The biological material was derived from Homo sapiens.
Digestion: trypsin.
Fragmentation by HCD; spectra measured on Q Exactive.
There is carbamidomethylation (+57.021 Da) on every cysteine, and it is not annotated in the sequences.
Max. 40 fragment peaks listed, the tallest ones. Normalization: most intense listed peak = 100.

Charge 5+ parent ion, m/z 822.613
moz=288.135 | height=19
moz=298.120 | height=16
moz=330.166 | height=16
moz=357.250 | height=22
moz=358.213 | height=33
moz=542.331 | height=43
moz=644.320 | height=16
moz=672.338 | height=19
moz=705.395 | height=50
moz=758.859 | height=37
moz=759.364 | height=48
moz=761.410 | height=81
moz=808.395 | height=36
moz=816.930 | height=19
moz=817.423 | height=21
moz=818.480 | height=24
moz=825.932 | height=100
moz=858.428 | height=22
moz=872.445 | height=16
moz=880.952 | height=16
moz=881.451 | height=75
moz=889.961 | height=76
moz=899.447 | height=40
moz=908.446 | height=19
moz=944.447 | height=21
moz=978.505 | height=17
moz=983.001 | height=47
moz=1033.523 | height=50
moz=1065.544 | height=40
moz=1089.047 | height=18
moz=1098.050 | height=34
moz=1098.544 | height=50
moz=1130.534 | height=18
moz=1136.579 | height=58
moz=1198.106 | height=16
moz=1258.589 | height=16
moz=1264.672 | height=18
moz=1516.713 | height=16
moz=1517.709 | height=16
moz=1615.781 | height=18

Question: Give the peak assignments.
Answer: y3 +LPK 357.250 | y5 +GQ 542.331 | y6 +Y 705.395 | y7 +L 818.480 | y8 +C 978.505 | y9 +S 1065.544 | y10 +A 1136.579 | y11 +K 1264.672 | y14(2+) +GSL 761.410 | y15(2+) +E 825.932 | y16(2+) +Q 889.961 | y17(2+) +W 983.001 | y18(2+) +T 1033.523 | y19(2+) +E 1098.050 | y21(2+) +TV 1198.106 | b3 +MLL 358.213 | b6 +ADQ 672.338 | b9 +GQS 944.447 | b10 +W 1130.534 | b13 +KEE 1516.713 | b13(2+) 758.859 | b14 +V 1615.781 | b14(2+) 808.395 | b16(2+) +VT 908.446 | y15-18(2+) 816.930 | y15-17(2+) 817.423 | y16-18(2+) 880.952 | y16-17(2+) 881.451 | y19-18(2+) 1089.047 | b16-18(2+) 899.447 | int(TW) 288.135 | int(TVE) 330.166 | b13(2+)+i 759.364 | y19(2+)+i 1098.544 | b13+i 1517.709

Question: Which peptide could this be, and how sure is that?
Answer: MLLADQGQSWKEEVVTVETWQEGSLKASCLYGQLPK 99%